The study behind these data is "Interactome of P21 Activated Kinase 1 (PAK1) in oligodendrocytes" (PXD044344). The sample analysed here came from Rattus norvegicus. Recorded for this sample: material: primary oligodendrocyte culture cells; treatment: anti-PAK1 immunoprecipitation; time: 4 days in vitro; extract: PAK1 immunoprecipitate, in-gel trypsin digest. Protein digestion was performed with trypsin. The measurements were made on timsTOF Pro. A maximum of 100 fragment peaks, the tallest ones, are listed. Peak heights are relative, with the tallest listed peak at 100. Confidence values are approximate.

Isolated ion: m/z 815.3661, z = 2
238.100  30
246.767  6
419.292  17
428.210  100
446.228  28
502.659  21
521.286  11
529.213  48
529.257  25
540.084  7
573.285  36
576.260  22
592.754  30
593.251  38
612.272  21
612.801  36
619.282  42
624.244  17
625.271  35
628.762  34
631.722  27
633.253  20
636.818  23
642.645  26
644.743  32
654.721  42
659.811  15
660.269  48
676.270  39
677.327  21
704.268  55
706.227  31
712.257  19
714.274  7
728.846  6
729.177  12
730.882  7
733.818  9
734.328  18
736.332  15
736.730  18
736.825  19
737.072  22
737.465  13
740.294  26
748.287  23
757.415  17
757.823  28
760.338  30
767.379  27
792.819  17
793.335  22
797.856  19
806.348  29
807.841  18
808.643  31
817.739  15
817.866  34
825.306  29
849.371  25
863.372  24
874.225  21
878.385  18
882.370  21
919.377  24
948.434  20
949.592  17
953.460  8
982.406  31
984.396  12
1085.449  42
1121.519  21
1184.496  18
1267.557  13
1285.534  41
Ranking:
1) SASVTTTTM[Oxidation]TGGGGEEK - 90%
PTMs: oxidation on M9
Elemental formula: C63H108N18O30S
Calculated mass: 1628.7199 Da
Error: -1.4 ppm
Cleavages seen: 6 of 16
Taxon: Rattus norvegicus
Precursor neutral mass: 1628.718 Da
Order not shown by the fragments: S1-A2, S3-V4, T8-M9, T10-G11, G12-K17
What each peak is: b_5-H2O (428.210), b_5 (446.228), b_6-H2O (529.257), y_6 (576.260), y_12++ (592.754), y_12++ isotope (593.251), y_8 (734.328), y_15++ (736.332), precursor-H2O++ (806.348), y_9-H2O (863.372), b_9-H2O (878.385), y_10 (982.406), y_12 (1184.496), y_13-H2O (1267.557), y_13 (1285.534)